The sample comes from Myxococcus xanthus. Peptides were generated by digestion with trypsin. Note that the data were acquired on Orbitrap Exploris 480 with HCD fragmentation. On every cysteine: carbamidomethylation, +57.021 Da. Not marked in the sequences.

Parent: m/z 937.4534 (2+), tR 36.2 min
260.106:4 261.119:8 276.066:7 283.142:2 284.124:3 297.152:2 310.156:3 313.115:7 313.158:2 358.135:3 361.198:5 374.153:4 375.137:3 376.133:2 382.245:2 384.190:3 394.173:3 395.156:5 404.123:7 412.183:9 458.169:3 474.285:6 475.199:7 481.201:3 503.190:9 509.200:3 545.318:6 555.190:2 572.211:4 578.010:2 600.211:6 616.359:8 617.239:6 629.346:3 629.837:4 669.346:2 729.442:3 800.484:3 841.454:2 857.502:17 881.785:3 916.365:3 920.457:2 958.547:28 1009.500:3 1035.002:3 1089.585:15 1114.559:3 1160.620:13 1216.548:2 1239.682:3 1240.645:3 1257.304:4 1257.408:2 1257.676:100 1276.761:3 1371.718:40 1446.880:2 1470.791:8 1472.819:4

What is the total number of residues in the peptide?
It has 18 residues.

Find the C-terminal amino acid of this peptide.
Arginine, symbol R.

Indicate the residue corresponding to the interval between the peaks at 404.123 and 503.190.
Peak-to-peak difference 99.067; matches valine (V), residue mass 99.068.

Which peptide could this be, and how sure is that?
GADCVNPAMTGALAALWR, 0.99

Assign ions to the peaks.
361.20 [y2 +WR]; 474.29 [y3 +L]; 545.32 [y4 +A]; 616.36 [y5 +A]; 729.44 [y6 +L]; 800.48 [y7 +A]; 857.50 [y8 +G]; 958.55 [y9 +T]; 1089.59 [y10 +M]; 1160.62 [y11 +A]; 1257.68 [y12 +P]; 629.35 [y12^2]; 1371.72 [y13 +N]; 1470.79 [y14 +V]; 404.12 [b4]; 503.19 [b5 +V]; 617.24 [b6 +N]; 916.37 [b9 +PAM]; 1239.68 [y12-H2O]; 1240.65 [y12-NH3]; 600.21 [b6-NH3]; 475.20 [a5]; 260.11 [internal-CV]; 276.07 [internal-DC]; 283.14 [internal-NPA]

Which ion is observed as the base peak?
Assignment for m/z 1257.676: y12, i.e. the last 12 residues (PAMTGALAALWR), charge 1+.

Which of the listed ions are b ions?
b4, b5, b6 and b9.